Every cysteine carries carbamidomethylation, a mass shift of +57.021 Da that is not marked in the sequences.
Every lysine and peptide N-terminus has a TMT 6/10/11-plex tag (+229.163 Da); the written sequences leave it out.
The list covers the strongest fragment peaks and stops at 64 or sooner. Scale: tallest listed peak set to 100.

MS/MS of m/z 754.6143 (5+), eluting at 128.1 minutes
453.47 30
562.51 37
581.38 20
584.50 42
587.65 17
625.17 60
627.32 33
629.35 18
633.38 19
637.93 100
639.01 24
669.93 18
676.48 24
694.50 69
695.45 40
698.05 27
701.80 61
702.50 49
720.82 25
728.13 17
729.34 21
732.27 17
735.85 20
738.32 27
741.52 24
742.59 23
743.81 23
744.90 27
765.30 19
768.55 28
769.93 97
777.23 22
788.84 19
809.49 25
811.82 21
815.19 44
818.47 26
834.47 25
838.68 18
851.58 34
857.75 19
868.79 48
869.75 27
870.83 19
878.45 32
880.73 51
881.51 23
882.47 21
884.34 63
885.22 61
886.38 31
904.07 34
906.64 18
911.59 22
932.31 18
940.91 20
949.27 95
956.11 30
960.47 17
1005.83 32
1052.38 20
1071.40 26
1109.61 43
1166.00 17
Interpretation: IITHPNFN[+0.9840]GNTLDNDIMLIKLSSPATLNSR
Estimated probability: 65%
Competing matches: IITHPN[+0.9840]FNGNTLDNDIMLIKLSSPATLNSR, probability 10%
The peaks do not settle the modification site.
Precursor neutral mass: 3768.035 Da
Marked peaks (top candidate): 453.47 (b6²⁺), 584.50 (b8²⁺), 625.17 (y15³⁺), 669.93 (b10²⁺), 676.48 (b4-H2O), 694.50 (b4), 695.45 (b4 iso1), 701.80 (y17³⁺ or y11²⁺), 815.19 (y13²⁺), 834.47 (b13²⁺), 880.73 (y14²⁺), 906.64 (y23³⁺), 932.31 (y9), 949.27 (b15²⁺), 1005.83 (b16²⁺), 1109.61 (y18²⁺), 1166.00 (y19²⁺)

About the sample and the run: The sample material stems from Mus musculus. Enzyme used for proteolysis: trypsin. The fragments were produced by CID. Fragment masses are of low resolution, good to about 0.5 m/z.